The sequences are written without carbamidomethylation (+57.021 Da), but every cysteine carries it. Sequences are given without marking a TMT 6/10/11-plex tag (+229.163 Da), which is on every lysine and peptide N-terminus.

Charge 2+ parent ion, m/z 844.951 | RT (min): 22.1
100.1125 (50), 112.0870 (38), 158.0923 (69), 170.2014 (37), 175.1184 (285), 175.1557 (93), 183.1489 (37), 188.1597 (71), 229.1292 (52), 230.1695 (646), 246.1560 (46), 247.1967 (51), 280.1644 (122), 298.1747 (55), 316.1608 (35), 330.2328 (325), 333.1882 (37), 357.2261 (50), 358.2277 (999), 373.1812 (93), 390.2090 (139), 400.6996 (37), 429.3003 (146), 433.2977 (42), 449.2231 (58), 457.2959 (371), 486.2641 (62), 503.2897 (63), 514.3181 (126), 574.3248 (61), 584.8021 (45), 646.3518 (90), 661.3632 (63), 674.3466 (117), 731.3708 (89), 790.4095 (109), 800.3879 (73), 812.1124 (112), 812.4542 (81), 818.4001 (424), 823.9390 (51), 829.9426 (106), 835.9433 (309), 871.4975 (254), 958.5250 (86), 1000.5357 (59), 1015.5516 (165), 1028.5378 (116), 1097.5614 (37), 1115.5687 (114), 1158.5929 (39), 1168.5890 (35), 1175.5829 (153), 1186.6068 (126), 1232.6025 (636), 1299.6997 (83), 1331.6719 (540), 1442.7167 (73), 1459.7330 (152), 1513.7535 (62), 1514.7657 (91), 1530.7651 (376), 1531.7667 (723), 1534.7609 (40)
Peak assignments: R-NH3 immonium (112.09), y1-NH3 (158.09), y1 (175.12), y2-NH3 (229.13), tag ion (230.17), y2 (246.16), SPL-H2O internal (280.16), SPL internal (298.17), y3-NH3 (316.16), a1 (330.23), y3 (333.19), b1 (358.23), y4-NH3 (373.18), y4 (390.21), a2 (429.30), b2 (457.30), y5-NH3 (486.26), y5 (503.29), b3 (514.32), y6 (574.32), a4 (646.35), y7 (661.36), b4 (674.35), b5 (731.37), a6 (790.41), b6-H2O (800.39), b6 (818.40), prec-H2O++ (835.94), y9 (871.50), y10 (958.53), y11 (1015.55), b8 (1028.54), b9-H2O (1097.56), b9 (1115.57), b10-H2O (1168.59), y12 (1175.58), b10 (1186.61), y13 (1232.60), b11 (1299.70), y14 (1331.67)
Putative peptide: QVGCGSPLSALGSAR
Probability: 99%
Not ruled out: nothing close
PTMs: only the fixed ones
Molecular formula: C67[13C]4H122N21[15N]O23S
Backbone bonds with an ion: 13 of 14
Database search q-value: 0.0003
Neutral mass: 1687.887 Da
Order not fixed by the main ion series: P7-L8

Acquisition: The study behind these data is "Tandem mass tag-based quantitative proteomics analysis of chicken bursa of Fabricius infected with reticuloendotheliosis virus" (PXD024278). The sample is from Gallus gallus. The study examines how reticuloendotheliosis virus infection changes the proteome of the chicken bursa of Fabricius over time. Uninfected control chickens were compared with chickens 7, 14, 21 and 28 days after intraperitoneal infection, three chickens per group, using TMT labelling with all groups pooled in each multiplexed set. Experimental condition: strain: specific-pathogen-free chicken; material: bursa of Fabricius; fraction: 5. The proteins underwent trypsin digestion. Setup: Q Exactive Plus, HCD.